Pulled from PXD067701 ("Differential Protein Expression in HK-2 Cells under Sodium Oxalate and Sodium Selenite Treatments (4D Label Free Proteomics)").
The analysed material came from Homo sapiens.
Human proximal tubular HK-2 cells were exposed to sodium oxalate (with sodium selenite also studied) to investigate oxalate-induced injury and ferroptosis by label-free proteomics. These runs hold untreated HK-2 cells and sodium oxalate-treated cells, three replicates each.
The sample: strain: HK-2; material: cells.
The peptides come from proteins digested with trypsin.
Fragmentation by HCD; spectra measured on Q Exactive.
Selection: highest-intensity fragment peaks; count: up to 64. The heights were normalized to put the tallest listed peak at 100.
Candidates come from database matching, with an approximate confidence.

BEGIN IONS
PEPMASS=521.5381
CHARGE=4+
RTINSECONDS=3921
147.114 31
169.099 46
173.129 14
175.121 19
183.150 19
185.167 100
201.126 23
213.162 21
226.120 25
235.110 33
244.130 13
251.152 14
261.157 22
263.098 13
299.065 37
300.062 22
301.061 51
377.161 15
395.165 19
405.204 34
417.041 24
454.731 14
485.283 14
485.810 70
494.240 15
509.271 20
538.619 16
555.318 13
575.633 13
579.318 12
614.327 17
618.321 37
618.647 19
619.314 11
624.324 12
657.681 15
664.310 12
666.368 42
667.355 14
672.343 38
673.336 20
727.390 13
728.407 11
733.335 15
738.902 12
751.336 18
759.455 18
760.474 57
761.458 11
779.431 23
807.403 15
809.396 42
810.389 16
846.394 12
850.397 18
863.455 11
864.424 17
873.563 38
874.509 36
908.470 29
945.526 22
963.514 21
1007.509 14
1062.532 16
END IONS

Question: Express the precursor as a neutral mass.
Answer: 2082.123 Da, i.e. (m/z − 1.00728) × 4.

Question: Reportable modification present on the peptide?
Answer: No modifications to list.

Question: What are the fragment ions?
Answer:
  185.167 a2
  809.396 y6
  672.343 y5
  618.321 y10^2
  405.204 y6^2
  147.114 y1
  908.470 y7
  261.157 y2
  213.162 b2
  963.514 b8
  509.271 y4
  538.619 y13^3
  494.240 int. VEQH
  454.731 y7^2
  244.130 y2-17
  579.318 b10-18^2
  738.902 y12^2
  624.324 y15^3

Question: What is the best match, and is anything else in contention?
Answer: LVEQHIQDIVVHYTFNK - 0.99

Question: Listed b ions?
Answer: b2 and b8.

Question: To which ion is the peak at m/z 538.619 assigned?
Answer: At m/z 538.619 the ion is y13^3, which denotes the last 13 residues (HIQDIVVHYTFNK), charge 3+.

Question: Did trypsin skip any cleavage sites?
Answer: The peptide contains none.

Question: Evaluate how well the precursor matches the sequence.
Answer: The expected m/z is 521.5297, making the error +16.0 ppm.